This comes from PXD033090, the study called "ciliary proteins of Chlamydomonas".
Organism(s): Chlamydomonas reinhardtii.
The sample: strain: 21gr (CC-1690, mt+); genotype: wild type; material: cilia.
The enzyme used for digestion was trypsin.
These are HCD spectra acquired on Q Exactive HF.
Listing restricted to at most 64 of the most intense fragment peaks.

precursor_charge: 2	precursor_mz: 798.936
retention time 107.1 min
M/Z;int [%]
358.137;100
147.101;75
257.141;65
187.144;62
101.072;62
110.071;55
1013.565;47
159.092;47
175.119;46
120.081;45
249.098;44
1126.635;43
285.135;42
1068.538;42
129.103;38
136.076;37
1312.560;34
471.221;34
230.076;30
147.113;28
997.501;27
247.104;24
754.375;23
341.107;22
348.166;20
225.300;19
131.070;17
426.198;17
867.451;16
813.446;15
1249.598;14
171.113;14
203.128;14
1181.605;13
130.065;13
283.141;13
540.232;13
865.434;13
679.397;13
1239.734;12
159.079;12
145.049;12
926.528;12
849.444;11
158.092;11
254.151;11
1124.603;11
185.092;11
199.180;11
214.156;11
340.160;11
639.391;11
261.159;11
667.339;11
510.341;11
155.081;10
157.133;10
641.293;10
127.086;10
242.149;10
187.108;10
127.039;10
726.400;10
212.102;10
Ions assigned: 147.113 [y1 +K], 510.341 [y4 +HII], 813.446 [y7 +STD], 926.528 [y8 +L], 1013.565 [y9 +S], 1126.635 [y10 +I], 1239.734 [y11 +I], 230.076 [b2 +DN], 358.137 [b3 +Q], 471.221 [b4 +I], 129.103 [y1-H2O], 341.107 [b3-NH3], 101.072 [imm(Q)], 110.071 [imm(H)]
Suggested sequence: DNQIISLSTDHIIK (confident)
Formula: C69H117N19O24; Monoisotopic mass: 1595.8519 Da; Explained intensity: 32%; Protein match: EF-hand domain-containing protein (CHLRE_07g313850v5, A0A2K3DIJ7); Precursor neutral mass: 1595.857 Da; Stretches of unproven order: D1-N2, S8-D10, H11-I13